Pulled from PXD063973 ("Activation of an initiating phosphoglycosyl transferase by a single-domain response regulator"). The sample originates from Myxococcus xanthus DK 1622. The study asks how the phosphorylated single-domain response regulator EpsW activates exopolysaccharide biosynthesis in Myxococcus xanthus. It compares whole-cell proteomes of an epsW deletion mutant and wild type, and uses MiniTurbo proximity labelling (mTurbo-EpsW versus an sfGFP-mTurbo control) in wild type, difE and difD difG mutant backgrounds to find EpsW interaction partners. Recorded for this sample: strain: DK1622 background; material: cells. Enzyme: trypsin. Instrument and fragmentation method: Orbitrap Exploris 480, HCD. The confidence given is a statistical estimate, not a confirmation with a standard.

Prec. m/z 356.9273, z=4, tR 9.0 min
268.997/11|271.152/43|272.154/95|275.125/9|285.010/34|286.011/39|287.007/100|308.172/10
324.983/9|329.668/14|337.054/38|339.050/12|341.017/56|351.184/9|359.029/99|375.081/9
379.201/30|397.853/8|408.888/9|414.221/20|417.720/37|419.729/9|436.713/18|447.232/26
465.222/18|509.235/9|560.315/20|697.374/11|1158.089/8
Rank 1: GLHSTGDVDPDRR (confidence 99%)
Mods: none; Elemental formula: C57H93N21O22; Monoisotopic mass: 1423.6804 Da; Precursor mass error: -0.2 ppm; Intensity explained: 23%; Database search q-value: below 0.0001
Assignments: [(272.154, "y4²⁺"), (308.172, "b3"), (329.668, "y5²⁺"), (379.201, "y6²⁺"), (436.713, "y7²⁺"), (465.222, "y8²⁺")]